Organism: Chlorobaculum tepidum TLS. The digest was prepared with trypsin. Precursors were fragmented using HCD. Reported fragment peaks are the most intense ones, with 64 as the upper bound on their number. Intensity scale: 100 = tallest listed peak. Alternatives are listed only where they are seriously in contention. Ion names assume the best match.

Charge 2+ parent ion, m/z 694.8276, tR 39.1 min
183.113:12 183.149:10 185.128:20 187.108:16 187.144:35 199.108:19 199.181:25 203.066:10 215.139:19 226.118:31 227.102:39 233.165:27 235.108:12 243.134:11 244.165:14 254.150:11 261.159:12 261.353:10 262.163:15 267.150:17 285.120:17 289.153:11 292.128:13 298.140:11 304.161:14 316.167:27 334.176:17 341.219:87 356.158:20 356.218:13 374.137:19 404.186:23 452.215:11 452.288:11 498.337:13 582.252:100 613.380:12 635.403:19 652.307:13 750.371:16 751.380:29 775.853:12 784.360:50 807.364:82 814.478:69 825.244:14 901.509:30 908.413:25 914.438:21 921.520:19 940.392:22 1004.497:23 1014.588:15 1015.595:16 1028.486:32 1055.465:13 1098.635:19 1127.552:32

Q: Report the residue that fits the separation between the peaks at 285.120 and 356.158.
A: The difference is 71.038, which corresponds to alanine (A), residue mass 71.037.

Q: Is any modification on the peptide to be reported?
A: Nope.

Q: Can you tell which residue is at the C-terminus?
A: That is glutamate (E).

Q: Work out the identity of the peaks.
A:
- 285.120: y2
- 356.158: y3
- 582.252: y5
- 807.364: y7
- 404.186: y7++
- 908.413: y8
- 187.108: b2
- 334.176: b3
- 316.167: b3-H2O
- 298.140: internal PEA
- 452.215: internal PQPE

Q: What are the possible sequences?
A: VSFFTPQPEAHE
P(correct): 0.99

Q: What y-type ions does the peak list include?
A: y2, y3, y5, y7 and y8.

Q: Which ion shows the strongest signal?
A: m/z 582.252 = y5; the last 5 residues (PEAHE), charge 1+.